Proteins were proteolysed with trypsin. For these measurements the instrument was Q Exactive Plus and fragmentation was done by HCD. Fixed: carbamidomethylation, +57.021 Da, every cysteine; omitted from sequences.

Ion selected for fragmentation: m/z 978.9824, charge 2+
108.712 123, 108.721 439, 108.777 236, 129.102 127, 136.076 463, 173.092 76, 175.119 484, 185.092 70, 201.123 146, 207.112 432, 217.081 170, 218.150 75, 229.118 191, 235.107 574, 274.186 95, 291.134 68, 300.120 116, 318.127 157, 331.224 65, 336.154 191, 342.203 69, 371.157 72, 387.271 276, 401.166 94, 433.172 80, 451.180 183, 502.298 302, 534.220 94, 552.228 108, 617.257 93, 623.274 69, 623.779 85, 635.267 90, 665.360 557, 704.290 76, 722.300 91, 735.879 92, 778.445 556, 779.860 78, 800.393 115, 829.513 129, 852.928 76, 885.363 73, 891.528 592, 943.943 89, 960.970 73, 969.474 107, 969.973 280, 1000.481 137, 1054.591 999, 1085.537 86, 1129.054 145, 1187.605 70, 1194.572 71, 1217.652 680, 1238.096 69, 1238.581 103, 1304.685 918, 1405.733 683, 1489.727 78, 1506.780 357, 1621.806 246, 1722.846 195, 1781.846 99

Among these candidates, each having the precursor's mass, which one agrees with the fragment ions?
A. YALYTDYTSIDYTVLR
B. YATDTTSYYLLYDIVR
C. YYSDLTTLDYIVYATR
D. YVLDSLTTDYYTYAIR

B, YATDTTSYYLLYDIVR. For the b and y ions, the match counts are 4 for A, 18 for B, 1 for C and 1 for D.

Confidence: confident, 99%
Identified fragments:
| m/z | ion |
|---|---|
| 175.119 | y1 |
| 274.186 | y2 |
| 387.271 | y3 |
| 502.298 | y4 |
| 665.360 | y5 |
| 778.445 | y6 |
| 891.528 | y7 |
| 1054.591 | y8 |
| 1217.652 | y9 |
| 1304.685 | y10 |
| 1405.733 | y11 |
| 1506.780 | y12 |
| 1621.806 | y13 |
| 1722.846 | y14 |
| 235.107 | b2 |
| 336.154 | b3 |
| 451.180 | b4 |
| 552.228 | b5 |
| 852.928 | y14-H2O++ |
| 433.172 | b4-H2O |
| 534.220 | b5-H2O |
| 635.267 | b6-H2O |
| 722.300 | b7-H2O |
| 885.363 | b8-H2O |
| 207.112 | a2 |
| 969.973 | prec-H2O++ |
| 173.092 | int. AT |
| 201.123 | int. DI-CO |
| 217.081 | int. TD |
| 229.118 | int. DI |
| 300.120 | int. TDT-H2O |
| 318.127 | int. TDT |
| 136.076 | immonium Y |